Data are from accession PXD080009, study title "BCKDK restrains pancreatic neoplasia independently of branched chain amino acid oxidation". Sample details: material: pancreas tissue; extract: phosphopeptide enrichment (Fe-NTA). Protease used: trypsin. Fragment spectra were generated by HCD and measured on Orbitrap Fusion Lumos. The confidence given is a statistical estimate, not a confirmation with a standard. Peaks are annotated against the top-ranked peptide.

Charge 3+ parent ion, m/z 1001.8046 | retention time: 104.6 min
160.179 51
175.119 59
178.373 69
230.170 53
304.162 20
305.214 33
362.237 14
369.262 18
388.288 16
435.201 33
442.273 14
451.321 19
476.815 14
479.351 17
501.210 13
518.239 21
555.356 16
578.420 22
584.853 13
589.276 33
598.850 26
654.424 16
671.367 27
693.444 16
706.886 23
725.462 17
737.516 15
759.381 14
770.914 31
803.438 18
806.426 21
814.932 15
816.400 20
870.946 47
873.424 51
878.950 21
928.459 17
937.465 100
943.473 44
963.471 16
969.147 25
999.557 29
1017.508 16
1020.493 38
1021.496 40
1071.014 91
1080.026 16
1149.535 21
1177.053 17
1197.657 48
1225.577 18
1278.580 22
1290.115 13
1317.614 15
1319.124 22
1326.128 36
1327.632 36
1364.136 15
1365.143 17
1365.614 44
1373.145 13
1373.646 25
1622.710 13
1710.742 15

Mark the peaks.
175.119,y1
304.162,y2
435.201,y3
737.516,b1
369.262,b1++
598.850,b5++
706.886,b7++
770.914,b8++
878.950,b10++
943.473,b11++
518.239,y4-H3PO4
589.276,y5-H3PO4
759.381,y7-H3PO4
816.400,y8-H3PO4
873.424,y9-H3PO4
1020.493,y10-H3PO4
1149.535,y11-H3PO4
1278.580,y12-H3PO4
1365.614,y13-H3PO4
1622.710,y15-H3PO4
969.147,parent-H3PO4+++
305.214,cleaved tag
1021.496,y10-H3PO4 M+1

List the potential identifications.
{"[+304.2071]-K[+304.2071]GWSESEQSEEFGGGIAT[+79.9663]MER": 0.99}